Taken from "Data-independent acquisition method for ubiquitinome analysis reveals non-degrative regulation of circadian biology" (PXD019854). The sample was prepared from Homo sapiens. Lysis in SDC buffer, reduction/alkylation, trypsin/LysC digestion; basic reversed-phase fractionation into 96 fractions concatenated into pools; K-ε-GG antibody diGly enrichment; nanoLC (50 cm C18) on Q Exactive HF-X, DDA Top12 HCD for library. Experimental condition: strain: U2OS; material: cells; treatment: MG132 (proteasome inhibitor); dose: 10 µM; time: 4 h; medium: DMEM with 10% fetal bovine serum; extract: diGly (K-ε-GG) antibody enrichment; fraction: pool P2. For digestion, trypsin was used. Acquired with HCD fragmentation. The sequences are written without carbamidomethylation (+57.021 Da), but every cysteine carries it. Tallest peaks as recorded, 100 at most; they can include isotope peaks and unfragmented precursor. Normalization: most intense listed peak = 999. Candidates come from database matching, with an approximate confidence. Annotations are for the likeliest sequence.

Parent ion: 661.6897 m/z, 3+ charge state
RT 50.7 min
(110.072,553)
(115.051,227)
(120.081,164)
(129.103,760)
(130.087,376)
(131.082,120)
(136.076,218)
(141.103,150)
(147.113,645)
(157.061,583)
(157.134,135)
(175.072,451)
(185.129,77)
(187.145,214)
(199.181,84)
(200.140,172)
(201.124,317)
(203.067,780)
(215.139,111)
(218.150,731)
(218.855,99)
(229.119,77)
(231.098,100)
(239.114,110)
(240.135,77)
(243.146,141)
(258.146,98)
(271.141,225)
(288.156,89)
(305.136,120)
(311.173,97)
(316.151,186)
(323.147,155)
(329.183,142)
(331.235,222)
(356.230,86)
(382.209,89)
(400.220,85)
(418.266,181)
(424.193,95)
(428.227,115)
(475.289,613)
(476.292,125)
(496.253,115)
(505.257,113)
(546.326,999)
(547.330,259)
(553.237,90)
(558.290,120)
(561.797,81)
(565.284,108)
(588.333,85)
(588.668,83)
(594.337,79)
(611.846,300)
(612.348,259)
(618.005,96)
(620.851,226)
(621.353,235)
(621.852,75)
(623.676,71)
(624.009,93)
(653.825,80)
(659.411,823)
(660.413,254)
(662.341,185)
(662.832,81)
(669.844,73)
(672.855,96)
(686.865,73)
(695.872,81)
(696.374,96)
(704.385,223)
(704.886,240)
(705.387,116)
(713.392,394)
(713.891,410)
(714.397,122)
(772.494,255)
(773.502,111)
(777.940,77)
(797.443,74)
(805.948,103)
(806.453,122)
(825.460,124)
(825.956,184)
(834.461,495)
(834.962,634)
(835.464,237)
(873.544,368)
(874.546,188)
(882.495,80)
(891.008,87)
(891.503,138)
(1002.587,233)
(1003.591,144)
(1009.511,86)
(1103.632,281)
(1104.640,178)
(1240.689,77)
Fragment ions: 147.113 = y(1) | 218.150 = y(2) | 331.235 = y(3) | 418.266 = y(4) | 475.289 = y(5) | 546.326 = y(6) | 659.411 = y(7) | 772.494 = y(8) | 873.544 = y(9) | 1002.587 = y(10) | 1103.632 = y(11) | 1240.689 = y(12) | 620.851 = y(12) 2+ | 713.392 = y(14) 2+ | 834.461 = y(15) 2+ | 891.008 = y(16) 2+ | 594.337 = y(16) 3+ | 203.067 = b(2) | 316.151 = b(3) | 558.290 = b(4) | 129.103 = y(1)-H2O | 130.087 = y(1)-NH3 | 200.140 = y(2)-H2O | 201.124 = y(2)-NH3 | 611.846 = y(12)-H2O 2+ | 704.385 = y(14)-H2O 2+ | 825.460 = y(15)-H2O 2+ | 882.495 = y(16)-NH3 2+ | 653.825 = b(11)-H2O 2+ | 175.072 = a(2) | 288.156 = a(3) | 157.134 = internal LA-CO | 185.129 = internal LA | 187.145 = internal TL-CO | 215.139 = internal TL | 229.119 = internal DI | 231.098 = internal TE | 239.114 = internal HT | 240.135 = internal GSL-H2O | 258.146 = internal GSL | 323.147 = internal GQH | 329.183 = internal LAGS | 356.230 = internal IK[+114.0429] | 424.193 = internal GQHT | 428.227 = internal K[+114.0429]GQ | 565.284 = internal K[+114.0429]GQH | 110.072 = imm. H | 476.292 = y(5) isotope | 547.330 = y(6) isotope | 612.348 = y(12)-H2O 2+ isotope | 621.353 = y(12) 2+ isotope | 621.852 = y(12) 2+ 2nd isotope | 660.413 = y(7) isotope | 704.886 = y(14)-H2O 2+ isotope | 705.387 = y(14)-H2O 2+ 2nd isotope | 713.891 = y(14) 2+ isotope | 714.397 = y(14) 2+ 2nd isotope | 773.502 = y(8) isotope | 825.956 = y(15)-H2O 2+ isotope | 834.962 = y(15) 2+ isotope | 835.464 = y(15) 2+ 2nd isotope | 874.546 = y(9) isotope | 891.503 = y(16) 2+ isotope | 1003.591 = y(10) isotope | 1104.640 = y(11) isotope
Putative IDs: {"SDIK[+114.0429]GQHTETLLAGSLAK": "99%"}
Mods: a diglycine remnant of ubiquitin on K4
Chemical formula: C84H143N25O30
Calculated monoisotopic mass: 1982.0433 Da
Precursor error: +2.0 ppm
Share of listed intensity explained: 79%
Bond coverage: 15 of 17
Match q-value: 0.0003
Source protein: General transcription factor IIH subunit 3 (GTF2H3, Q13889)
Order taken from the database: S1-D2, G5-Q6